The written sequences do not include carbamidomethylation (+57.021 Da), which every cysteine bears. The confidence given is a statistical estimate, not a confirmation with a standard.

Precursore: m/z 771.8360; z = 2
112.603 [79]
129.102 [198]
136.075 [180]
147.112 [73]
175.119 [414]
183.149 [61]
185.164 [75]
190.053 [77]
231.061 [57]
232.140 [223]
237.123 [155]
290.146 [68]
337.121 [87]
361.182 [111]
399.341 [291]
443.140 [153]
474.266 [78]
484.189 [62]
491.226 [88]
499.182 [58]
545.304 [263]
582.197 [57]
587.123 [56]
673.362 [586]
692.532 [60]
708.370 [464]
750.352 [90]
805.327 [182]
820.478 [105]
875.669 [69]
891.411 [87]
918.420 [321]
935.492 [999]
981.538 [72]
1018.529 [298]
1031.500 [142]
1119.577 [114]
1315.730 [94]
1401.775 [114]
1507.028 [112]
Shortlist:
#1 DDETM[Oxidation]YVQALADR (99%)
Mods: oxidation on M5; Molecular formula: C63H99N17O26S; Theoretical neutral mass: 1541.6668 Da; Mass error: -6.1 ppm; Share of listed intensity explained: 48%; Backbone bonds with an ion: 8 of 12; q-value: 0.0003; Source protein: Arp2/3 complex 34 kDa subunit (G4VMP1); Protein positions: 150-162; Taxon: Schistosoma mansoni; Precursor neutral mass: 1541.657 Da; Order taken from the database: E3-M5, Y6-V7
Identified fragments:
112.603 [79] (?)
129.102 [198] (?)
136.075 [180] (Y immonium)
147.112 [73] (?)
175.119 [414] (y1)
183.149 [61] (?)
185.164 [75] (?)
190.053 [77] (?)
231.061 [57] (b2)
232.140 [223] (?)
237.123 [155] (?)
290.146 [68] (y2)
337.121 [87] (?)
361.182 [111] (y3)
399.341 [291] (?)
443.140 [153] (b4-H2O)
474.266 [78] (y4)
484.189 [62] (?)
491.226 [88] (?)
499.182 [58] (?)
545.304 [263] (y5)
582.197 [57] (?)
587.123 [56] (?)
673.362 [586] (y6)
692.532 [60] (?)
708.370 [464] (?)
750.352 [90] (?)
805.327 [182] (?)
820.478 [105] (?)
875.669 [69] (?)
891.411 [87] (?)
918.420 [321] (?)
935.492 [999] (y8)
981.538 [72] (?)
1018.529 [298] (y9-CH4SO)
1031.500 [142] (?)
1119.577 [114] (y10-CH4SO)
1315.730 [94] (?)
1401.775 [114] (?)
1507.028 [112] (?)

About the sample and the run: Sample from Schistosoma mansoni. Experimental condition: material: esophageal fragment of adult worm; time: adult, 45 days after mouse infection. The enzyme used for digestion was trypsin. For these measurements the instrument was Q Exactive HF.